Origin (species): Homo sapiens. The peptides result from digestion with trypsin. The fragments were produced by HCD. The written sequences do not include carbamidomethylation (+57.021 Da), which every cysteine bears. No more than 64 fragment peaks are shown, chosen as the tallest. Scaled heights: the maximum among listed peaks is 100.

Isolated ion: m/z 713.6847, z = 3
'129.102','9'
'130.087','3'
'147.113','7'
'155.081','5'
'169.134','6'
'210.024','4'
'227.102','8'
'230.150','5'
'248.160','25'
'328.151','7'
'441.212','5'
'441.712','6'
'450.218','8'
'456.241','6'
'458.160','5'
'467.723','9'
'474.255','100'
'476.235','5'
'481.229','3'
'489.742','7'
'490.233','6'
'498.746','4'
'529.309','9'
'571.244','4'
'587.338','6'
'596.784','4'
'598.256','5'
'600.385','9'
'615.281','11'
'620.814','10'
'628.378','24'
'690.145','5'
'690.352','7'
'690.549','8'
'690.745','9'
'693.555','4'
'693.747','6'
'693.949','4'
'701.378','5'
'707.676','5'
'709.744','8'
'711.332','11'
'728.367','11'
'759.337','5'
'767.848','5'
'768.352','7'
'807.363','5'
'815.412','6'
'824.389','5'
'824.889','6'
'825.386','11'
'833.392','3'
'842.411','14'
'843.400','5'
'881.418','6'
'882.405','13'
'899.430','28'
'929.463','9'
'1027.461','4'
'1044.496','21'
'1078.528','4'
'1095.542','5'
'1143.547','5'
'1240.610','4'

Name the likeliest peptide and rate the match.
QQRSDLNGPVDNNNIPETK
Match confidence: 0.99

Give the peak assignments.
y1 = 147.113, y2 = 248.160, y4 = 474.255, y5 = 587.338, y6 = 701.378, y7 = 815.412, y8 = 929.463, y9 = 1044.496, y10 = 1143.547, y11 = 1240.610, y11++ = 620.814, b5 = 615.281, b6 = 728.367, b7 = 842.411, b8 = 899.430, b8++ = 450.218, b9++ = 498.746, b10 = 1095.542, b15++ = 833.392, y1-H2O = 129.102, y1-NH3 = 130.087, y2-H2O = 230.150, y4-H2O = 456.241, y9-NH3 = 1027.461, b5-NH3 = 598.256, b6-NH3 = 711.332, b7-H2O = 824.389, b7-NH3 = 825.386, b8-H2O = 881.418, b8-NH3 = 882.405, b8-H2O++ = 441.212, b8-NH3++ = 441.712, b9-H2O++ = 489.742, b9-NH3++ = 490.233, b10-NH3 = 1078.528, b11-H2O++ = 596.784, b14-H2O++ = 767.848, b14-NH3++ = 768.352, b15-NH3++ = 824.889, precursor-H2O+++ = 707.676, GP internal = 155.081, PE internal = 227.102, PET internal = 328.151, DNNN internal = 458.160

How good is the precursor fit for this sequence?
The m/z calculates to 713.6857, so the error is -1.4 ppm.

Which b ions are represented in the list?
b5, b6, b7, b8, b9, b10 and b15.